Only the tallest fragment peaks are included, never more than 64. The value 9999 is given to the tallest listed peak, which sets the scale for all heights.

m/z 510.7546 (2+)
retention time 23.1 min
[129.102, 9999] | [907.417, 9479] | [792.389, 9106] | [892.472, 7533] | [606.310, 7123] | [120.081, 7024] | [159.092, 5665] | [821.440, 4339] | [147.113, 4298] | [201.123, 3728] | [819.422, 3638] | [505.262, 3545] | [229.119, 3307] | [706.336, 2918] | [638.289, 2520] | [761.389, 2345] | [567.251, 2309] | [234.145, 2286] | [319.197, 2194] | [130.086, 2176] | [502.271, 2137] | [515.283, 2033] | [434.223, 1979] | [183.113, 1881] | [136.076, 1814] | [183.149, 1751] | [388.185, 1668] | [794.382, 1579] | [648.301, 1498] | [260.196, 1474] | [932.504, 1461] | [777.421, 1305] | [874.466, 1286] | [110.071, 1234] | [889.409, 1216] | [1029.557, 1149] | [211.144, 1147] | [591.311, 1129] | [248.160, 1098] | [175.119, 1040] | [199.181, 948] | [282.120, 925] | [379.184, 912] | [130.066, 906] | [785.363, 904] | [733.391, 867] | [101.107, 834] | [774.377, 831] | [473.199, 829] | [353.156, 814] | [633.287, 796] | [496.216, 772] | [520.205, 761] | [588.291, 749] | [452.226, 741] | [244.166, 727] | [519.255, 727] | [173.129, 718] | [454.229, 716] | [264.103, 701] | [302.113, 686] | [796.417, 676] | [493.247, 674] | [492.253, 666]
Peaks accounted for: Imm-K (101.107) | y1-18 (129.102) | y1-17 (130.086) | y1 (147.113) | Imm-W (159.092) | a2 (201.123) | b2 (229.119) | y2 (248.160) | int(DW) (302.113) | y3 (319.197) | y7-17(2+) (388.185) | y4 (434.223) | y5 (505.262) | y6 (606.310) | y7-18 (774.377) | y7 (792.389) | y8-18 (889.409) | y8 (907.417)
Peptide: IDWTADATK (99%)
PTMs: none
Monoisotopic mass: 1019.4924 Da
Error: +2.2 ppm
Explained intensity: 48%
Cleavages seen: 8 of 8
Protein: Methionyl-tRNA formyltransferase (fmt, F0REI1)
Neutral mass: 1019.495 Da
Stretches of unproven order: none
Probable co-eluting peptide: ASGHVDAFNDPLIDNKDSK (4+), giving y2 (234.145) | b4 (353.156) | b5 (452.226) | b6 (567.251) | y5 (591.311) | b7 (638.289) | y6 (706.336) | b8 (785.363) | y7 (819.422) | y8 (932.504) | y9 (1029.557)

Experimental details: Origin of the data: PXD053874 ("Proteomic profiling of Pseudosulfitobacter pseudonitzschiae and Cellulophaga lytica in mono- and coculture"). The study covers Cellulophaga lytica and Pseudosulfitobacter pseudonitzschiae. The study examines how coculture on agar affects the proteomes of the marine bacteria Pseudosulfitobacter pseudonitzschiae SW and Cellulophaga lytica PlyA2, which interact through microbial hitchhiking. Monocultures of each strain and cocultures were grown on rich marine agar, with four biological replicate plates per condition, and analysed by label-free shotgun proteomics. Recorded for this sample: material: cells from agar colonies; medium: RMAR agar (1.2% agar). Protein digestion was performed with trypsin. The spectra come from Orbitrap Exploris 480, and fragmentation was by HCD.